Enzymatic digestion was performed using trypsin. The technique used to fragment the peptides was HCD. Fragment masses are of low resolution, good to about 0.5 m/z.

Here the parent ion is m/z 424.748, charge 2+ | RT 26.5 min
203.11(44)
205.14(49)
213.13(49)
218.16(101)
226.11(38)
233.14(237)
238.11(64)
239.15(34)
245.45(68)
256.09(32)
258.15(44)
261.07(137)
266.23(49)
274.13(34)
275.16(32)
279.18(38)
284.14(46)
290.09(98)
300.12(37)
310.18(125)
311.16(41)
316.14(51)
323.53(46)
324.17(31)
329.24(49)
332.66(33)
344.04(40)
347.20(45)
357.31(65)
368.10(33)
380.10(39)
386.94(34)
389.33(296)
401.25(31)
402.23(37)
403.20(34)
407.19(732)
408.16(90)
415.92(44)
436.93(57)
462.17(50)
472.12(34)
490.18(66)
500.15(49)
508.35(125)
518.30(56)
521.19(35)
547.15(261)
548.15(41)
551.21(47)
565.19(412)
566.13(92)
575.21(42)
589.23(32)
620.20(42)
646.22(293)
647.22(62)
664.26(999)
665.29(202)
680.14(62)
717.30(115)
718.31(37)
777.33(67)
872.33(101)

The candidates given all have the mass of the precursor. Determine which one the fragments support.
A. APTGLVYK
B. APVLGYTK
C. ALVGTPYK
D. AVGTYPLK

(C)

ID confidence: 99%
Fragment annotation: a3 256.09, b3-H2O 266.23, b3 284.14, y2 310.18, y7 2+ or y3-H2O 389.33, y3 407.19, y3 iso1 408.16, y4-H2O 490.18, y4 508.35, b6-H2O 521.19, y5-H2O 547.15, y5 565.19, y5 iso1 566.13, y6-H2O 646.22, y6 664.26, y6 iso1 665.29, y7 777.33